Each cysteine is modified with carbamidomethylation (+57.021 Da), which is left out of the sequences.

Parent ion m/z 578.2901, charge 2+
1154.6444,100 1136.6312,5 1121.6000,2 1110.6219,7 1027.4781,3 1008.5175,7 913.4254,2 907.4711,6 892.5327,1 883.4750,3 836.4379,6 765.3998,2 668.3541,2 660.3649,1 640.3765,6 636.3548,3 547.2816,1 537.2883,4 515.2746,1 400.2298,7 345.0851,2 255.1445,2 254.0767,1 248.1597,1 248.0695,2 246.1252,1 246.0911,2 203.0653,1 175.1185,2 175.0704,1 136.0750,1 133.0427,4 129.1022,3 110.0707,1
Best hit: KNNMFAQFR
Probability correct: 90%
Modified residues: none
Chemical formula: C51H78N16O13S
Calculated mass: 1154.5655 Da
Backbone bonds with an ion: 4 of 8
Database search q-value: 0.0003
Neutral mass: 1154.566 Da
Order not fixed by the main ion series: N3-M4, F5-F8
Annotated peaks: 1027.4781: y(8), 913.4254: y(7), 175.1185: y(1), 668.3541: y(5)

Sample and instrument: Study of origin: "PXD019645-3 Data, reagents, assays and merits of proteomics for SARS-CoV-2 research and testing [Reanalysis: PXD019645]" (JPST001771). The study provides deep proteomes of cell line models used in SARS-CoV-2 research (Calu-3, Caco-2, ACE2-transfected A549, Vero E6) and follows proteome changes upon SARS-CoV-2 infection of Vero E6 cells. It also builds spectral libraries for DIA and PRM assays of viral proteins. Sample conditions: material: cells. The peptides come from proteins digested with trypsin. For these measurements the instrument was Orbitrap Fusion Lumos.